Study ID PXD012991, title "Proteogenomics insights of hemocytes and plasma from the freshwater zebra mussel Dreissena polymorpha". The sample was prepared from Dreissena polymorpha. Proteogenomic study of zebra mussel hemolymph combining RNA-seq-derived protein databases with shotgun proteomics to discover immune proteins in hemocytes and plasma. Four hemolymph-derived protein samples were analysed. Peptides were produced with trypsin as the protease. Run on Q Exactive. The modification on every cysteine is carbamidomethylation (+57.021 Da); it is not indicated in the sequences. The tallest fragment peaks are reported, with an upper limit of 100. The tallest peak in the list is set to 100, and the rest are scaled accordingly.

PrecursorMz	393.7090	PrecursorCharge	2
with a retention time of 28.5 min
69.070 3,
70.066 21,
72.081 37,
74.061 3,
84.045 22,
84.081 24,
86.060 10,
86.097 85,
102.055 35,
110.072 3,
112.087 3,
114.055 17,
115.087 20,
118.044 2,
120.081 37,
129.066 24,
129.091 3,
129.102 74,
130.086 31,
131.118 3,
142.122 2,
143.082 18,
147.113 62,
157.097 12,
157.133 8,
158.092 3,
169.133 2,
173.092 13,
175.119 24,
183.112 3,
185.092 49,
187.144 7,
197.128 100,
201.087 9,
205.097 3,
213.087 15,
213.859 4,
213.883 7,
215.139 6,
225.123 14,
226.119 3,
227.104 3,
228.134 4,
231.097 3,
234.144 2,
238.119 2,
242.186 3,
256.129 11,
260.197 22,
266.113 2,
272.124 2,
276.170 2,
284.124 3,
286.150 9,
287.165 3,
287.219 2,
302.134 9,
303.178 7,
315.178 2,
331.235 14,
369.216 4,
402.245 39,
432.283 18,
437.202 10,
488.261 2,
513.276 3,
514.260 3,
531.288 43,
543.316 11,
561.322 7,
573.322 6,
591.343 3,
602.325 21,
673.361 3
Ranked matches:
1. [Acetyl]-AAAEVQR, probability 99%
Modified residues: acetylation on the N-terminus | Chemical formula: C32H55N11O12 | Theoretical neutral mass: 785.4032 Da | Bonds covered: 6 of 6 | Source protein: Septin (DPMN_159526, A0A9D4IMX2) | Observed mass: 785.403 Da | Order taken from the database: none
Fragment assignments:
175.12 y1
303.18 y2
402.25 y3
531.29 y4
602.33 y5
673.36 y6
114.06 b1
185.09 b2
256.13 b3
158.09 y1-17
286.15 y2-17
513.28 y4-18
514.26 y4-17
238.12 b3-18
86.06 a1
157.10 a2
228.13 a3
272.12 internal-AAE
72.08 immonium V
84.05 immonium E-18
102.06 immonium E
112.09 immonium R-17